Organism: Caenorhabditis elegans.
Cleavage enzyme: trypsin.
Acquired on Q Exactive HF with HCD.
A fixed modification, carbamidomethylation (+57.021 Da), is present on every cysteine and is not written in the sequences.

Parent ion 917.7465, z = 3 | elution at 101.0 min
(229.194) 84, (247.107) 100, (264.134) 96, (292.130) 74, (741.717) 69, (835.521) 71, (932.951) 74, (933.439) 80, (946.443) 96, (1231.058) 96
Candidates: {"QYSSFNCGPGINTLEHEGLSCPQR": "60%"}
Neutral mass: 2750.218 Da
Interpreted peaks: {"y8": 946.443, "y17++": 932.951, "b2": 292.130, "a2": 264.134}